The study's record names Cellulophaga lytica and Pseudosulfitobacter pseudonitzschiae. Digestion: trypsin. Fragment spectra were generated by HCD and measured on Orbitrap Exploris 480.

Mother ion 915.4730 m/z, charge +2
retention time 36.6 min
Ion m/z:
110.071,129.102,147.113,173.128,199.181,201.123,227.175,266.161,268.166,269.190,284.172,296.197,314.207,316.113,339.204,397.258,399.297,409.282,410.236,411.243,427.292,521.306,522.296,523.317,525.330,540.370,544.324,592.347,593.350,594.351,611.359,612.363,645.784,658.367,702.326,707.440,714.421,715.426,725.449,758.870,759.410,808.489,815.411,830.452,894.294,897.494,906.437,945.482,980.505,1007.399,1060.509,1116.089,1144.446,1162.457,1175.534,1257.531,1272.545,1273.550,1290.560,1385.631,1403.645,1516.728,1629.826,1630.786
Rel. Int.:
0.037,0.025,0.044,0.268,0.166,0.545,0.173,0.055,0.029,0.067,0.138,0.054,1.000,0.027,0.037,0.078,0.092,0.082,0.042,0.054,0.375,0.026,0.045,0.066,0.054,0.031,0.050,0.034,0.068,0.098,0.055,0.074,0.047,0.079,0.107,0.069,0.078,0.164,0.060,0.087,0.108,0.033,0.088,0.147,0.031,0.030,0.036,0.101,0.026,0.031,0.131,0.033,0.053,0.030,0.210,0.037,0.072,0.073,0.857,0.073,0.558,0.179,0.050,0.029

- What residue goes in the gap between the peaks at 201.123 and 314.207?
  Spacing 113.084 -> leucine or isoleucine (L/I), residue mass 113.084.

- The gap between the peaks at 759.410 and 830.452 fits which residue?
  For a gap of 71.042, the match is alanine (A), with residue mass 71.037.

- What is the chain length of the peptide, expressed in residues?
  It has 16 residues.

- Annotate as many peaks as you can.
  y1 +K = 147.113 | y2 +H = 284.172 | y3 +L = 397.258 | y4 +F = 544.324 | y5 +N = 658.367 | y6 +T = 759.410 | y7 +A = 830.452 | y8 +D = 945.482 | y9 +D = 1060.509 | y10 +D = 1175.534 | y11 +D = 1290.560 | y11^2+ = 645.784 | y12 +I = 1403.645 | y12^2+ = 702.326 | y13 +L = 1516.728 | y13^2+ = 758.870 | y14 +L = 1629.826 | y14^2+ = 815.411 | b2 +SI = 201.123 | b3 +L = 314.207 | b4 +L = 427.292 | y1-H2O = 129.102 | y2-H2O = 266.161 | y11-H2O = 1272.545 | y12-H2O = 1385.631 | b3-H2O = 296.197 | b4-H2O = 409.282 | a2 = 173.128 | a4 = 399.297 | int IL-CO = 199.181 | int IL = 227.175 | Imm-H = 110.071 | y11-H2O isotope = 1273.550

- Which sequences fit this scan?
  {"SILLIDDDDATNFLHK": "99%"}

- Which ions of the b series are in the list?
  b2, b3 and b4.